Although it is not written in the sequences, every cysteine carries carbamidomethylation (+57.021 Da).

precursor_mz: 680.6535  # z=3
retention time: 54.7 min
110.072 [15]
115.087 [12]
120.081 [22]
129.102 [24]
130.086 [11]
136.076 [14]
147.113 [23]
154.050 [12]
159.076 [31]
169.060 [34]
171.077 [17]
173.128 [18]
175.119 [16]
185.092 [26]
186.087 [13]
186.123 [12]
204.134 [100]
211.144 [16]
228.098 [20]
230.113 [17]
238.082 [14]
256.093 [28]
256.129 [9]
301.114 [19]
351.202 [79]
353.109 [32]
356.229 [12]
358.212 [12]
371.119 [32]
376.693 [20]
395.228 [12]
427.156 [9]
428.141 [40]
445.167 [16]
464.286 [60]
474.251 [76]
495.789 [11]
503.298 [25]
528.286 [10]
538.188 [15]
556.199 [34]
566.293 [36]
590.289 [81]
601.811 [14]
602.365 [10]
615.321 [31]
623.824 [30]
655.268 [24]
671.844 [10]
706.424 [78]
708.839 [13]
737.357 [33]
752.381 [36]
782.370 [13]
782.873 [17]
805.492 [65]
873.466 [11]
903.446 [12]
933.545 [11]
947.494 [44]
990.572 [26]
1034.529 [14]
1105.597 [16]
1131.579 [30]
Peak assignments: y1 at 175.119 | y5 at 528.286 | y6 at 615.321 | y7 at 752.381 | y7++ at 376.693 | y13++ at 708.839 | y14++ at 782.370 | y15++ at 903.446 | b2-CH4SO at 171.077 | immonium H at 110.072 | immonium F at 120.081 | y14++ isotope at 782.873
Assignment: SM(ox)K(gg)FTDGFMIHSGQPAR - probable, 90%
Mods: oxidation on M2 and a diglycine remnant of ubiquitin on K3
Matched intensity: 13%
Bond coverage: 7 of 16
Protein: 40S ribosomal protein S3 (A0A0F7SFI7)
Organism: Phaffia rhodozyma
Residues whose order the peaks leave open: S1-M2, T5-I10, G13-A16

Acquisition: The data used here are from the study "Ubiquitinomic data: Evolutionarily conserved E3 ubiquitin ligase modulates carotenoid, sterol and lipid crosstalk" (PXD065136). The biological source of the sample is Phaffia rhodozyma. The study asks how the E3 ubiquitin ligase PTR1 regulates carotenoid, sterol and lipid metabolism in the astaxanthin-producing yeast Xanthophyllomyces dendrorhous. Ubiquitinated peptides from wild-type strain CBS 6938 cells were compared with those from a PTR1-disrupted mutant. Sample details: strain: CBS 6938; material: cells; time: 12 h culture; extract: K-ε-GG ubiquitin remnant peptide enrichment. Protease used: trypsin. Instrument used: Q Exactive HF-X. Fragmentation used: HCD.